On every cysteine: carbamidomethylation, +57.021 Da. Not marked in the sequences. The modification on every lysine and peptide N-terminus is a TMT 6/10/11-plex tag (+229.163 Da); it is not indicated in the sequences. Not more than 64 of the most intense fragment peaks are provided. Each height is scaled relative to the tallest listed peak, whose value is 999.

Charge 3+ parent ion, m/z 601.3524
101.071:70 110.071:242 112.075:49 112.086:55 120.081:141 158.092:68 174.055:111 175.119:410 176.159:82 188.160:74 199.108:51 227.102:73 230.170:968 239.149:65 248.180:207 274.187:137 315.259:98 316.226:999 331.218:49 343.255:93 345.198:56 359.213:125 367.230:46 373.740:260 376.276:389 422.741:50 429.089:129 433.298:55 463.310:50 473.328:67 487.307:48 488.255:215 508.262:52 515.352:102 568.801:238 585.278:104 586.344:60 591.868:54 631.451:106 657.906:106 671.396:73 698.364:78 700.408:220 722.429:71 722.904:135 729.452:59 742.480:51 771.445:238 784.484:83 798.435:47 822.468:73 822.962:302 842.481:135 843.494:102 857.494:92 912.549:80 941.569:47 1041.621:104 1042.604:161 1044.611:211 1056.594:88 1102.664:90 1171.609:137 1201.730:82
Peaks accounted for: 376.276 (y1 +K), 631.451 (y3 +VR), 316.226 (y3 2+), 373.740 (y4 2+ +D), 1102.664 (y8), 1201.730 (y9 +V), 657.906 (y10 2+ +L), 722.429 (y11 2+ +E), 359.213 (b1 +E), 488.255 (b2 +E), 700.408 (b4 +LV), 771.445 (b5 +A), 842.481 (b6 +A), 941.569 (b7 +V), 1056.594 (b8 +D), 1171.609 (b9 +D), 515.352 (y2-NH3), 729.452 (y4-NH3), 843.494 (y5-H2O), 422.741 (y5-NH3 2+), 331.218 (a1), 112.086 (R-NH3 immonium), 230.170 (intact tag)
Top hit: EELVAAVDDVRK, 99%
Mods: only the fixed ones; Theoretical neutral mass: 1801.0351 Da; Precursor mass error: +0.1 ppm; Share of listed intensity explained: 51%; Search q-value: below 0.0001; Stretches of unproven order: V10-R11

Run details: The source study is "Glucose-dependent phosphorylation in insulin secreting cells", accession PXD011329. The sample under study is from Rattus norvegicus. Sample conditions: strain: INS-1E; material: cell lysate; medium: Krebs-Ringer bicarbonate HEPES buffer; multiplexed conditions: high glucose 16.7 mM and low glucose 2.5 mM at 5, 30 and 60 min. The peptides result from digestion with trypsin. Mass spectrometer: LTQ Orbitrap Elite.